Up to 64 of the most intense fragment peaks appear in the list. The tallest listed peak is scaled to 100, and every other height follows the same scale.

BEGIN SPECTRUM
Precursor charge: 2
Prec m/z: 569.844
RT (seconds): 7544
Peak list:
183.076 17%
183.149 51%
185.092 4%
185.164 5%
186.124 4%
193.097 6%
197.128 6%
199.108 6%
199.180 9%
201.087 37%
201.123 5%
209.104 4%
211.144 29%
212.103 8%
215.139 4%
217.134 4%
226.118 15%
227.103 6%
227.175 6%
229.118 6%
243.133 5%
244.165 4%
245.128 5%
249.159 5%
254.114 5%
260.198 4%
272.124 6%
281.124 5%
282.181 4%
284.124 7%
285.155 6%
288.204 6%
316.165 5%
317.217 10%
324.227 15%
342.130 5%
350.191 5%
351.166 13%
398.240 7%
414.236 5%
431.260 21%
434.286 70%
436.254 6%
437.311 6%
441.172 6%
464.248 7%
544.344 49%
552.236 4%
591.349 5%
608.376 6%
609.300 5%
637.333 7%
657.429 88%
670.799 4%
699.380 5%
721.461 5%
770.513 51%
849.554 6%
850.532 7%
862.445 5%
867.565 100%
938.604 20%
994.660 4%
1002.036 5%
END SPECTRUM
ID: EAAPLLLNGLK
ID confidence: 99%
Molecular formula: C52H91N13O15; Calculated monoisotopic mass: 1137.6758 Da; Intensity explained: 76%; Organism: Chlorobaculum tepidum; Order not shown by the fragments: E1-A2, L10-K11
What each peak is: b2-H2O at 183.076 | internal PL-CO at 183.149 | internal LL-CO at 199.180 | b2 at 201.087 | internal PL at 211.144 | internal LL at 227.175 | b3-H2O at 254.114 | y2 at 260.198 | b3 at 272.124 | internal APL at 282.181 | internal LNG at 285.155 | y3 at 317.217 | internal PLL at 324.227 | b4-H2O at 351.166 | internal LLNG at 398.240 | y4-NH3 at 414.236 | y4 at 431.260 | y8++ at 434.286 | internal PLLL at 437.311 | b5-H2O at 464.248 | y5 at 544.344 | internal PLLLNG at 608.376 | y6 at 657.429 | y7 at 770.513 | y8-NH3 at 850.532 | y8 at 867.565 | y9 at 938.604

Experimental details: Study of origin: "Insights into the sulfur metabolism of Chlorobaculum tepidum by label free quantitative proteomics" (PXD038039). The sample was taken from Chlorobaculum tepidum TLS. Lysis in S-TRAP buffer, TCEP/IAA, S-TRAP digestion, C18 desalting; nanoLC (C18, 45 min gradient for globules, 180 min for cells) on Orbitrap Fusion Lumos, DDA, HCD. The proteins had been digested by trypsin. Fragmentation type: HCD.